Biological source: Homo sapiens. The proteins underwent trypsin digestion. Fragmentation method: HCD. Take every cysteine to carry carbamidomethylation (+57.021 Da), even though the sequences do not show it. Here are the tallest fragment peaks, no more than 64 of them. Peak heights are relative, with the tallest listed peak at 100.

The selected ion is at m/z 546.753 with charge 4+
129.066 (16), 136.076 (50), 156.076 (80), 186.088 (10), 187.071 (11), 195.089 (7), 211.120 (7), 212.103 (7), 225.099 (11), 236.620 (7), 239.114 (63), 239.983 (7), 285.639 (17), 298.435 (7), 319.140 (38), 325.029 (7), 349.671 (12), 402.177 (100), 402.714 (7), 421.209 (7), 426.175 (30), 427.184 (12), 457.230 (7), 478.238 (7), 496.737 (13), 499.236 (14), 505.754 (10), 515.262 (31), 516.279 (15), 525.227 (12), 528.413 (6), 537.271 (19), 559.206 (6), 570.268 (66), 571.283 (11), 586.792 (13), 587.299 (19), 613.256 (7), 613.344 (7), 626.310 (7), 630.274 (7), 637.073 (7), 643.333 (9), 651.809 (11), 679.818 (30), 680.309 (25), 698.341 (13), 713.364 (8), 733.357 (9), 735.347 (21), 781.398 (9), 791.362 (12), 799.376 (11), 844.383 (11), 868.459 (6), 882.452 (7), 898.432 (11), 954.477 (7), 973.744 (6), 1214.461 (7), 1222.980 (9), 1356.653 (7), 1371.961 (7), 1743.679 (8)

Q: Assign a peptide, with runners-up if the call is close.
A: THYPAQQGEYQTHQPVYH [99%]

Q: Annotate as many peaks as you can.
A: 136.076 imm. Y, 156.076 y1, 186.088 int. QG, 187.071 int. GE, 211.120 a2, 239.114 b2, 285.639 b5^2, 319.140 y2, 349.671 b6^2, 402.177 b3, 496.737 y8-NH3^2, 499.236 b4, 515.262 y4, 570.268 b5, 586.792 y9^2, 626.310 y5-NH3, 643.333 y5, 679.818 y11^2, 680.309 b6-H2O, 698.341 b6, 735.347 y12-NH3^2, 799.376 y13-NH3^2

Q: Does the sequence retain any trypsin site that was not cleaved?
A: Count: 0.

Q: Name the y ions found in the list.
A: y1, y2, y4, y5, y9 and y11.

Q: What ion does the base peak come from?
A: Peak at m/z 402.177, assigned b3: the first 3 residues (THY), charge 1+.

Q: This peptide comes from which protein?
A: BAG family molecular chaperone regulator 3 (BAG3, O95817), residues 231 to 248.